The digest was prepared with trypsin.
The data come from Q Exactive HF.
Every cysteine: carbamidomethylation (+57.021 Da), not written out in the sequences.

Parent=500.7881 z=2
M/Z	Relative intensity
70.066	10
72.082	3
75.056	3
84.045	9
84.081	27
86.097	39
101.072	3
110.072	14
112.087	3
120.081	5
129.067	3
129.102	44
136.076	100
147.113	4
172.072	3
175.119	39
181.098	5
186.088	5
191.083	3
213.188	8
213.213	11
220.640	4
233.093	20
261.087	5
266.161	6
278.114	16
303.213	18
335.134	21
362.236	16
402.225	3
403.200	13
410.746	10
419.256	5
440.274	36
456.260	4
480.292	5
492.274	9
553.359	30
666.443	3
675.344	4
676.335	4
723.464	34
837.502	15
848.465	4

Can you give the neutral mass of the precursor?
A neutral mass of 999.562 Da follows from (m/z − 1.00728) × 2.

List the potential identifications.
  YNGLIHKR | secure

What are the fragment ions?
84.08 -> imm(K-NH3), 86.10 -> imm(L/I), 110.07 -> imm(H), 112.09 -> imm(R-NH3), 136.08 -> imm(Y), 172.07 -> NG internal, 175.12 -> y1+, 261.09 -> b2-NH3+, 266.16 -> HK internal, 278.11 -> b2+, 303.21 -> y2+, 335.13 -> b3+, 362.24 -> y6++, 410.75 -> y7-NH3++, 419.26 -> y7++, 440.27 -> y3+, 492.27 -> precursor-NH3++, 553.36 -> y4+, 666.44 -> y5+, 723.46 -> y6+, 837.50 -> y7+

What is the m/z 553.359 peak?
m/z 553.359 is due to y4+, that is, the last 4 residues (IHKR), charge 1+.

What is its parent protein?
Large ribosomal subunit protein eL28 (DPMN_154082, A0A9D4J8T0), residues 42 to 49.